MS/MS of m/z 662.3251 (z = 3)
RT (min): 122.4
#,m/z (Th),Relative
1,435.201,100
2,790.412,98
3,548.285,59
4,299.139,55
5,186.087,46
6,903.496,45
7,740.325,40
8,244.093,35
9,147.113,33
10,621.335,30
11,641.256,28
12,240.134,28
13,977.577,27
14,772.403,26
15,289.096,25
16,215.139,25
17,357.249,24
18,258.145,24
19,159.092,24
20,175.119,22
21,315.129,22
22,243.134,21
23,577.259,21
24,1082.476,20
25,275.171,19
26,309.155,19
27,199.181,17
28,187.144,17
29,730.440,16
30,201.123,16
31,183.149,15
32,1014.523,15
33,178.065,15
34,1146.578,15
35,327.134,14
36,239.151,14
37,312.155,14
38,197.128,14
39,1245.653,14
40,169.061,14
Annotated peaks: y1 at 147.11 | y2 at 275.17 | y3 at 435.20 | y4 at 548.29 | y6 at 790.41 | y7 at 903.50 | y9 at 1146.58 | y10 at 1245.65 | b2 at 327.13 | b6 at 641.26 | b7 at 740.33 | b10 at 1082.48 | y2-NH3 at 258.15 | y6-H2O at 772.40 | y8-NH3 at 1014.52 | a2 at 299.14 | int GGA at 186.09 | int IE-CO at 215.14 | int IE at 243.13 | int DQ at 244.09 | int C(+57.02)Q at 289.10 | int GGAE at 315.13
Plausible peptides:
* YYGGAEVVDQIELLC(+57.02)QK (prob. 99%)
Mods: carbamidomethylation on C15
Formula: C88H137N21O29S
Monoisotopic mass: 1983.9612 Da
Error: -3.9 ppm
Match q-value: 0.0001
Neutral mass: 1983.953 Da
Order not fixed by the main ion series: G3-E6, D9-Q10, E12-L13

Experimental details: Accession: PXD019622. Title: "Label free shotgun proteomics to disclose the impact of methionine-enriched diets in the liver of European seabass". Material from Dicentrarchus labrax was analysed. The sample: material: liver; time: 85 days of feeding. The protease here was trypsin. The peptides were measured on Q Exactive.